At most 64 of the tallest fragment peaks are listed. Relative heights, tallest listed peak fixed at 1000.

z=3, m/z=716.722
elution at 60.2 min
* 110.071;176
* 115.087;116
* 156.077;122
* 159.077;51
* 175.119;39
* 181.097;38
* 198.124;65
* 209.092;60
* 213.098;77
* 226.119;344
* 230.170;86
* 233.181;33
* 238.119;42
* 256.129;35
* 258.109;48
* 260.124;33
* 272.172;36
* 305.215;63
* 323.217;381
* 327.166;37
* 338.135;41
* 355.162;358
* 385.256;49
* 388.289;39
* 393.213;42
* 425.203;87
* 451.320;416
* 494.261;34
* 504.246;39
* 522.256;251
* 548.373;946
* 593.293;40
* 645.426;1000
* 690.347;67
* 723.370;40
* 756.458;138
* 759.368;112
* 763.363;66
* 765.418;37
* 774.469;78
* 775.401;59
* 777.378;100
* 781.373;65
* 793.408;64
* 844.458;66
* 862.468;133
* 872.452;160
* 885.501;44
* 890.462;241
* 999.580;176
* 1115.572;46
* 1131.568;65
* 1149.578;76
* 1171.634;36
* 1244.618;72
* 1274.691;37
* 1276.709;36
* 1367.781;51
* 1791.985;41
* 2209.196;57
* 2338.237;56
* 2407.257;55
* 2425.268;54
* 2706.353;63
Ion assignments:
645.43,y3
548.37,y2
451.32,y1
323.22,y3^2
355.16,int(PQE)
226.12,int(PQ)
522.26,int(PPPTE)
999.58,y6
756.46,y4-18
425.20,int(PPTE)
774.47,y4
1149.58,b12
763.36,b8-18
1131.57,b12-18
198.12,int(PQ-28)
781.37,b8
305.22,intact tag
159.08,b2
1367.78,y10
258.11,int(QE)
885.50,y5-17
393.21,int(TPPP)
238.12,int(PAS-18)
1791.99,y14
593.29,int(PPTEPA)
256.13,int(PAS)
260.12,b3
Leading candidate: SATPPPTEPASLPQEPPK(+304.21)
Probability correct: 0.99
Not ruled out: none
Cleavages seen: 9 of 17; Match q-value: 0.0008; Protein: G3BP stress granule assembly factor 2 (G3bp2, A0ABK0L449); Location: 242-259; Precursor neutral mass: 2147.144 Da

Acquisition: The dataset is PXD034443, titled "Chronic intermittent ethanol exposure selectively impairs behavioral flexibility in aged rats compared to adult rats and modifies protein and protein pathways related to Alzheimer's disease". The analysed material came from Rattus norvegicus. Conditions of this sample: material: hippocampus; time: young adult (8 weeks old at start); tmt mix: ethanol gavage and water gavage rats; fraction: 9. Proteins were digested with trypsin. Note that the instrument was Q Exactive HF.